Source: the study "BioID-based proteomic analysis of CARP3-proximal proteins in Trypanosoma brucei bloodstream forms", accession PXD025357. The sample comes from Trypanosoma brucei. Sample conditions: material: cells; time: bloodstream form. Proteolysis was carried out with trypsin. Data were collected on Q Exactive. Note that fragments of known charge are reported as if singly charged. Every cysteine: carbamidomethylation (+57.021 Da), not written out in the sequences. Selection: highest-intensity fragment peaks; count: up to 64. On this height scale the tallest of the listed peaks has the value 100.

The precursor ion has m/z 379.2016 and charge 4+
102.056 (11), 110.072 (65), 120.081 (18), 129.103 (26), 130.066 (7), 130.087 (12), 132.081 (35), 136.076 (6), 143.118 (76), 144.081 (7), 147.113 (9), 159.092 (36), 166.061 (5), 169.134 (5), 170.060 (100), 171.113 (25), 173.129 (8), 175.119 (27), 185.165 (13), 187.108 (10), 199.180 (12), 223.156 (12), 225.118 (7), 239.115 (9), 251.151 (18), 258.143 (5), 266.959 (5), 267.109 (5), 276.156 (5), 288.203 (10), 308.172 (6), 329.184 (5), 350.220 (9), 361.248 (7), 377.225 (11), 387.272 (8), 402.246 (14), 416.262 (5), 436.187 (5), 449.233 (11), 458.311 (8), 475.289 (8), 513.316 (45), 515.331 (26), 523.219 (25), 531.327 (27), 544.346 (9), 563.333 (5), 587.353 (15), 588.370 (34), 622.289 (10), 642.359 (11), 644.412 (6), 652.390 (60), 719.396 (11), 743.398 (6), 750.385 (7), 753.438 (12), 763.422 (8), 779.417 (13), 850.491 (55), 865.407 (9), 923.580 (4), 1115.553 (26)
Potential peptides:
* WVIHIDKVSCEK (firm, 99%)
Modified residues: only the fixed ones; Chemical formula: C68H108N18O19S; Theoretical neutral mass: 1512.7759 Da; Mass error: +0.9 ppm; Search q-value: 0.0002; Neutral mass: 1512.777 Da
Peak labels: y(1) (147.113); y(2) (276.156); y(3) (436.187); y(4) (523.219); y(5) (622.289); y(6) (750.385); y(7) (865.407); y(9) (1115.553); y(1)-18 (129.103); y(1)-17 (130.087); y(2)-18 (258.143); immonium E (102.056); immonium H (110.072); immonium W (159.092)